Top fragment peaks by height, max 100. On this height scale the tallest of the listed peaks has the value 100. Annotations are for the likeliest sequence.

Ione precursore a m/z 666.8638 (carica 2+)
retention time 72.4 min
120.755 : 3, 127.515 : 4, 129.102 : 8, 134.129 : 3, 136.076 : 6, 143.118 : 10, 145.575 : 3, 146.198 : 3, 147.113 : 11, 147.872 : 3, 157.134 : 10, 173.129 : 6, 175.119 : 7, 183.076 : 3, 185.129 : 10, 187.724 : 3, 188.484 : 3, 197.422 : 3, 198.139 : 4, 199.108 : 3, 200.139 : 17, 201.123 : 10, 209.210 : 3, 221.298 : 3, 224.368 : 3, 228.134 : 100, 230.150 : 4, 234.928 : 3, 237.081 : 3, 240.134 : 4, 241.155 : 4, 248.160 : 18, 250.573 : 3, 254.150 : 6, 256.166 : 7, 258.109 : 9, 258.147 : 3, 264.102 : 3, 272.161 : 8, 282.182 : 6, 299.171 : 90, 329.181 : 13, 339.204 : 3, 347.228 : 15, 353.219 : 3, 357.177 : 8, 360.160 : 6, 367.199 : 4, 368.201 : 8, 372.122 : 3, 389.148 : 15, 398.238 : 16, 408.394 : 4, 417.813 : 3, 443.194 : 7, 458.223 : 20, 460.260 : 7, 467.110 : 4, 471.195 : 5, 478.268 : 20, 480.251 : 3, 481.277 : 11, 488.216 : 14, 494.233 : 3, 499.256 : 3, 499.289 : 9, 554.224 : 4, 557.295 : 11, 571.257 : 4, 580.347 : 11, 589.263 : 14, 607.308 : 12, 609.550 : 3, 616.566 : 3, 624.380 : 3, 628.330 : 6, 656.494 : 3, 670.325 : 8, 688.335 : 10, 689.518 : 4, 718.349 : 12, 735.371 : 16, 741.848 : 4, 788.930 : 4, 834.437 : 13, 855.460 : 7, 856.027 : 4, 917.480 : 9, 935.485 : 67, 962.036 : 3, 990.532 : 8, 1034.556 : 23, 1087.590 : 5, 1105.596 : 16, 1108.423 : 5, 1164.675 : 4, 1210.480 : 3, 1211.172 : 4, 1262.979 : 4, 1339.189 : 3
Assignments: 129.102 -> y1-H2O, 147.113 -> y1, 157.134 -> internal IA-CO, 173.129 -> internal VT-CO, 185.129 -> internal IA, 200.139 -> a2, 201.123 -> internal VT, 228.134 -> b2, 230.150 -> y2-H2O, 248.160 -> y2, 254.150 -> internal AVT-H2O, 258.109 -> internal QE, 272.161 -> internal AVT, 299.171 -> b3, 329.181 -> internal TVQ, 347.228 -> y3, 357.177 -> internal VQE, 360.160 -> internal EMV, 389.148 -> internal QEM, 398.238 -> b4, 458.223 -> internal TVQE, 460.260 -> y4-H2O, 478.268 -> y4, 481.277 -> b5-H2O, 488.216 -> internal VQEM, 499.289 -> b5, 580.347 -> b6-H2O, 607.308 -> y5, 718.349 -> y6-NH3, 735.371 -> y6, 834.437 -> y7, 855.460 -> b8, 917.480 -> y8-H2O, 935.485 -> y8, 1034.556 -> y9, 1087.590 -> y10-H2O, 1105.596 -> y10
Sequence: [Carbamyl]-AIAVTVQEMVTK - very high
Modifications: carbamylation on the N-terminus | Elemental formula: C57H101N15O19S | Theoretical neutral mass: 1331.7119 Da | Error: +0.9 ppm | Explained intensity: 70% | Bond coverage: 10 of 11

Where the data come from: In terms of species, the sample is from Homo sapiens. The sample: clinical group: histologically normal; time: fetal; material: ovary; extract: basic reversed-phase peptide fractionation; method: basic reversed-phase fractionation, LTQ Orbitrap Elite; fraction: 19. Protein digestion was performed with trypsin. Note that fragmentation was by HCD.